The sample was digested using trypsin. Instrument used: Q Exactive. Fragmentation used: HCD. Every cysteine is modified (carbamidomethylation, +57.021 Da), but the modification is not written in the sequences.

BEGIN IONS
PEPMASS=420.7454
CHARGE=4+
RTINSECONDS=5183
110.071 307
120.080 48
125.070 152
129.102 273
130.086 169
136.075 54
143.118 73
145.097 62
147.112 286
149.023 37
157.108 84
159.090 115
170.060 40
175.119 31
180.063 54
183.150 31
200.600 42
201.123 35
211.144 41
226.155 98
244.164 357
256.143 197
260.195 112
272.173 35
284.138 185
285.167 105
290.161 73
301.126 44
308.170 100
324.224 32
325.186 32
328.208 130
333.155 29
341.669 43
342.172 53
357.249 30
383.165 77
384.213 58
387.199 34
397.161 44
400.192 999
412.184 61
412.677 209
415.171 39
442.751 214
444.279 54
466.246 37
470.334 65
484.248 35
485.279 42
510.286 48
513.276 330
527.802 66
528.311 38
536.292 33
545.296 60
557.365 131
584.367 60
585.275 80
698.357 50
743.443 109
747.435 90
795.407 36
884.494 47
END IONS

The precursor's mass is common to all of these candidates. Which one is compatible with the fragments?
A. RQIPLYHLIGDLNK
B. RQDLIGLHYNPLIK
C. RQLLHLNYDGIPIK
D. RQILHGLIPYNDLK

Candidate B: RQDLIGLHYNPLIK. For the b and y ions, the match counts are 2 for A, 11 for B, 5 for C and 3 for D.

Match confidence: 99%
Matched peaks: 147.112 -> y1; 260.195 -> y2; 470.334 -> y4; 747.435 -> y6; 884.494 -> y7; 442.751 -> y7(2+); 527.802 -> y9(2+); 285.167 -> b2; 400.192 -> b3; 200.600 -> b3(2+); 513.276 -> b4; 129.102 -> y1-18; 130.086 -> y1-17; 383.165 -> b3-17; 485.279 -> a4; 183.150 -> internal-PL-28; 211.144 -> internal-PL; 301.126 -> internal-HY; 308.170 -> internal-GLH; 324.224 -> internal-PLI; 325.186 -> internal-NPL; 415.171 -> internal-HYN; 110.071 -> H immonium; 136.075 -> Y immonium